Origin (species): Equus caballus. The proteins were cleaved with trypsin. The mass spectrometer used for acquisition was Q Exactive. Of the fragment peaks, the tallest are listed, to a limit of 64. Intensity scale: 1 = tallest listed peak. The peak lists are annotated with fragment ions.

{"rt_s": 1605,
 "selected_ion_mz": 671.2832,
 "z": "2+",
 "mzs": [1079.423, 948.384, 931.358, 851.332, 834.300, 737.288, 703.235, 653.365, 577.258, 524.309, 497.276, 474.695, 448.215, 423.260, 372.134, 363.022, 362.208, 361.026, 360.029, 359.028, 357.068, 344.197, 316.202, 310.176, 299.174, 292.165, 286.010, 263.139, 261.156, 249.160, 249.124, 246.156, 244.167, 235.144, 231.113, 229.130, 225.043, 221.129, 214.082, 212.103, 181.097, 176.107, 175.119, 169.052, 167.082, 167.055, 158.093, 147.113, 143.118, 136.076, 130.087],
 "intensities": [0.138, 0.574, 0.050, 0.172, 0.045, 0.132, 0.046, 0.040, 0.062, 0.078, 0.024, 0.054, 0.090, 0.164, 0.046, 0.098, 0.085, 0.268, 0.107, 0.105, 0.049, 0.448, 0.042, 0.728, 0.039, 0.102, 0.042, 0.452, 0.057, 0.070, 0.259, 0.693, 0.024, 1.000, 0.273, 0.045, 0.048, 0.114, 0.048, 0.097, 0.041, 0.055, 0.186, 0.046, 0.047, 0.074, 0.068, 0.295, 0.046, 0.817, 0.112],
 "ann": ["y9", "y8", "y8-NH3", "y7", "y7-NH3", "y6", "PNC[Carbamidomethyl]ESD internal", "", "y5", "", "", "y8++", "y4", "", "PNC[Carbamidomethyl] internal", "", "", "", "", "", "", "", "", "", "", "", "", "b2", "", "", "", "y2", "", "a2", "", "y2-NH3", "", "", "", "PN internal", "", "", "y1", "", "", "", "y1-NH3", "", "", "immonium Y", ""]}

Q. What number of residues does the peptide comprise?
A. Peptide length = 11 residues.

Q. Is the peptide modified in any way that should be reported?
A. Yes. Reportable: carbamidomethylation on C6.

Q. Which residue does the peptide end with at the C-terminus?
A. Arginine, symbol R.

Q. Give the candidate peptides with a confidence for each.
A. YVMPNC[Carbamidomethyl]ESDAR, 99%

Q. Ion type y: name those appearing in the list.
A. y1, y2, y4, y5, y6, y7, y8 and y9.

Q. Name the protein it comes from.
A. SPARC related modular calcium binding 1 (SMOC1, A0A5F5PLF7), residues 298 to 308.

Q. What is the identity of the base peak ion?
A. That's a2 at m/z 235.144, in other words the first 2 residues (YV), charge 1+, minus CO.

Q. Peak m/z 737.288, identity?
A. The peak at m/z 737.288 comes from y6, that is, the last 6 residues (CESDAR), charge 1+.